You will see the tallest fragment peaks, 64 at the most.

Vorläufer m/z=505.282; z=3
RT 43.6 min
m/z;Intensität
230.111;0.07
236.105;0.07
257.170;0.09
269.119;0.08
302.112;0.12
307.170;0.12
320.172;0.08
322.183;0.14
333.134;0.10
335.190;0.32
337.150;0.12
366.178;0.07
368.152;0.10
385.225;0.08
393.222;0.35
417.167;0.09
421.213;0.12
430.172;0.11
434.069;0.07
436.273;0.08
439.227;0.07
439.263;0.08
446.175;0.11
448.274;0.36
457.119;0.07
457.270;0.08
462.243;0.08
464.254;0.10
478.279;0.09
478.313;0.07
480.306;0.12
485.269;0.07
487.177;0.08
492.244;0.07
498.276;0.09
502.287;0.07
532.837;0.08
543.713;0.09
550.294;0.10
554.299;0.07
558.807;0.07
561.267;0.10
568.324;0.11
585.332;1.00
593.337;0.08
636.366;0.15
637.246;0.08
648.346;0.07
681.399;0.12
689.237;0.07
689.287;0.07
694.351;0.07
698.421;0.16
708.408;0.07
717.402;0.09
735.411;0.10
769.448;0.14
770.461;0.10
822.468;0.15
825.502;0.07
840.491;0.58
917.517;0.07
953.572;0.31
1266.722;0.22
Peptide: LAM[Oxidation]TQIAAIHISTK
Confidence: confident
Other possibilities: none in contention
Modifications: oxidation on M3; Monoisotopic mass: 1512.8334 Da; Explained intensity: 47%; Bonds covered: 7 of 13; Protein match: EGF-like domain-containing protein (LOC106606371, A0A1S3S0Q1); Order taken from the database: L1-Q5, S12-K14
Peak identities: internal AIH = 322.183, y(3) = 335.190, y(7)²⁺ = 385.225, internal AAIH = 393.222, internal HIST = 439.227, y(4) = 448.274, b(5) = 561.267, y(5) = 585.332, y(6)-NH3 = 681.399, y(6) = 698.421, y(7) = 769.448, y(8)-H2O = 822.468, y(8) = 840.491, y(9) = 953.572

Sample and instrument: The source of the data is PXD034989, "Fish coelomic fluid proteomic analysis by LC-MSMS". The digest was prepared with trypsin. Instrument for these spectra: timsTOF Pro.